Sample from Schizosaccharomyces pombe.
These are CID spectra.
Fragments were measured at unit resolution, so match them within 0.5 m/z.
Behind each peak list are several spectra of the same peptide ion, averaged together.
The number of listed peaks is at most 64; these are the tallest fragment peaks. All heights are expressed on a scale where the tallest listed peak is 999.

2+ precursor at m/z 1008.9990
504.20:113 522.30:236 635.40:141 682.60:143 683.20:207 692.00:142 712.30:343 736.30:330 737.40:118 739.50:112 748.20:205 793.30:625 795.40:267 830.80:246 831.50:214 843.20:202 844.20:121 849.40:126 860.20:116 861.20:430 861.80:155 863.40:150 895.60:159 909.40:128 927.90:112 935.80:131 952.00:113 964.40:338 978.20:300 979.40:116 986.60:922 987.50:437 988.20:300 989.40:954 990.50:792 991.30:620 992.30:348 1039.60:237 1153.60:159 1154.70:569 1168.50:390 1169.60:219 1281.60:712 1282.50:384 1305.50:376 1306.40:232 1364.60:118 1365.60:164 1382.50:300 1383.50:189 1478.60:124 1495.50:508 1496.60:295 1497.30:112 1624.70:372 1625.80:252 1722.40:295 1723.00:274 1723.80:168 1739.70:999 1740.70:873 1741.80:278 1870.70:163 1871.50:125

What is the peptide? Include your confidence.
1. NIEQARPTEEITIEDMK - 99%

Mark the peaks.
y4-18 504.20, y4 522.30, y5 635.40, b12(2+) 692.00, b6 712.30, y6 736.30, y6 isotope 737.40, y14(2+) 830.80, y7 849.40, y15(2+) 895.60, b16(2+) 935.80, y16(2+) 952.00, y8 978.20, b9 1039.60, b10 1168.50, b10 isotope 1169.60, b11 1281.60, b11 isotope 1282.50, y11 1305.50, y11 isotope 1306.40, b12-18 1364.60, b12-17 1365.60, b12 1382.50, b12 isotope 1383.50, b13-17 1478.60, b13 1495.50, b13 isotope 1496.60, b14 1624.70, b14 isotope 1625.80, b15 1739.70, b15 isotope 1740.70, b16 1870.70, b16 isotope 1871.50

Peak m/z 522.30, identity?
m/z 522.30, ion y4, the last 4 residues (EDMK), charge 1+.